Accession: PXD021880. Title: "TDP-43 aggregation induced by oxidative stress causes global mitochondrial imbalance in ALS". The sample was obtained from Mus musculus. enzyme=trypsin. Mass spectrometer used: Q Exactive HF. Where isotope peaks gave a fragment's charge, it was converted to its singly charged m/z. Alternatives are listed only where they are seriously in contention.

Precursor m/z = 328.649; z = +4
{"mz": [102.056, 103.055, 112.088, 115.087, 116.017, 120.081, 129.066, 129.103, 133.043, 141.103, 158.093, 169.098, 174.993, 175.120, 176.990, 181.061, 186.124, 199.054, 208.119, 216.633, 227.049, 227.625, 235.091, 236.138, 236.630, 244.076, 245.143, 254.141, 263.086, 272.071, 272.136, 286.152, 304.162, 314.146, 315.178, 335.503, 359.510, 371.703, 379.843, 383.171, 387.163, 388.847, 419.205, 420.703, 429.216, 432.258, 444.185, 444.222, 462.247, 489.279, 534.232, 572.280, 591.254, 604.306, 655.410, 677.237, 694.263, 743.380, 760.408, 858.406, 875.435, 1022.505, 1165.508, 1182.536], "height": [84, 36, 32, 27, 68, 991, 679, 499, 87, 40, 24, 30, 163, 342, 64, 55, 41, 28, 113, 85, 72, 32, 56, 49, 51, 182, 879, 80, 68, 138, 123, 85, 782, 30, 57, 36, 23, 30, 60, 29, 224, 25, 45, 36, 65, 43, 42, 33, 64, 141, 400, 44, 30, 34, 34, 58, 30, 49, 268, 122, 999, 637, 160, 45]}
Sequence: EC[Carbamidomethyl]FDRDGKER
Match confidence: 99%
Could also be: none
Modifications: carbamidomethylation on C2
Calculated mass: 1310.5673 Da
Explained intensity: 73%
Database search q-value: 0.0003
From protein: Major vault protein (Mvp, Q9EQK5)
Organism: Mus musculus
Measured neutral mass: 1310.567 Da
Residues whose order the peaks leave open: none
Peaks accounted for:
- 102.056: a1
- 112.088: immonium R-NH3
- 120.081: immonium F
- 133.043: immonium C(cam)
- 158.093: y1-NH3
- 175.120: y1
- 186.124: int GK
- 208.119: y3-NH3²⁺
- 216.633: y3²⁺
- 236.138: y4-H2O²⁺
- 236.630: y4-NH3²⁺
- 245.143: y4²⁺
- 254.141: y6³⁺
- 272.071: b2-H2O
- 272.136: int DR
- 286.152: y2-H2O
- 304.162: y2
- 371.703: y6-H2O²⁺
- 387.163: int DRD
- 419.205: int FDR
- 429.216: y7-H2O²⁺
- 432.258: y3
- 444.185: int DRDG
- 489.279: y4
- 534.232: int FDRD
- 604.306: y5
- 743.380: y6-NH3
- 760.408: y6
- 858.406: y7-NH3
- 875.435: y7
- 1022.505: y8
- 1165.508: y9-NH3
- 1182.536: y9